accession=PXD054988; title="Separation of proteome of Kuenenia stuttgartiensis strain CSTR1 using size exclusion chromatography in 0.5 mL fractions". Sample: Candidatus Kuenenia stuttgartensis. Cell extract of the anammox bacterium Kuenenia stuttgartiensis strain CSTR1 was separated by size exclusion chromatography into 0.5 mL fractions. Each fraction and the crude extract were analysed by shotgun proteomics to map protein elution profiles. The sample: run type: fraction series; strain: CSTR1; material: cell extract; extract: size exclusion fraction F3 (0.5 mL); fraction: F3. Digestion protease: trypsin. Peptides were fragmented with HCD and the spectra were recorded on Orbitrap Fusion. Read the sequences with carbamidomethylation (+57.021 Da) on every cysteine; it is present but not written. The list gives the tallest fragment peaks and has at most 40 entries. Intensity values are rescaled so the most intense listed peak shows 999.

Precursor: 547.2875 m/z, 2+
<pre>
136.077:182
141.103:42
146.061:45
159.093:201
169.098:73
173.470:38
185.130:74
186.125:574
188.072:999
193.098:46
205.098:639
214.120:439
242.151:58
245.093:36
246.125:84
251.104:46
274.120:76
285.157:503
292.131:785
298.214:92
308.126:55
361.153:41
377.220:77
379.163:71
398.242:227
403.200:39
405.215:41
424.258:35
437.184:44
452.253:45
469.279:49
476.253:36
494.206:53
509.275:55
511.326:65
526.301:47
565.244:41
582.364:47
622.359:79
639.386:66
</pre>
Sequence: NVAILAGYSW, probability 99%
PTMs: none
Molecular formula: C52H76N12O14
Calculated monoisotopic mass: 1092.5604 Da
Error: +0.0 ppm
Share of listed intensity explained: 71%
Bonds covered: 8 of 9
From protein: Cation-specific pore-forming outer membrane protein (OMP) (KsCSTR_06200, A0A6G7GL03)
Position in protein: 520-529
Species: Kuenenia stuttgartiensis
Observed mass: 1092.560 Da
Order not shown by the fragments: N1-V2
Ions assigned:
<pre>
136.077:182 [Y immonium]
141.103:42 [n/a]
146.061:45 [n/a]
159.093:201 [W immonium]
169.098:73 [n/a]
173.470:38 [n/a]
185.130:74 [int. AI]
186.125:574 [a2]
188.072:999 [n/a]
193.098:46 [n/a]
205.098:639 [y1]
214.120:439 [b2]
242.151:58 [int. LAG]
245.093:36 [n/a]
246.125:84 [n/a]
251.104:46 [int. YS]
274.120:76 [y2-18]
285.157:503 [b3]
292.131:785 [y2]
298.214:92 [int. AIL]
308.126:55 [int. GYS]
361.153:41 [n/a]
377.220:77 [n/a]
379.163:71 [int. AGYS]
398.242:227 [b4]
403.200:39 [n/a]
405.215:41 [int. LAGY]
424.258:35 [n/a]
437.184:44 [y3-18]
452.253:45 [n/a]
469.279:49 [n/a]
476.253:36 [n/a]
494.206:53 [y4-18]
509.275:55 [n/a]
511.326:65 [b5]
526.301:47 [n/a]
565.244:41 [y5-18]
582.364:47 [b6]
622.359:79 [b7-17]
639.386:66 [b7]
</pre>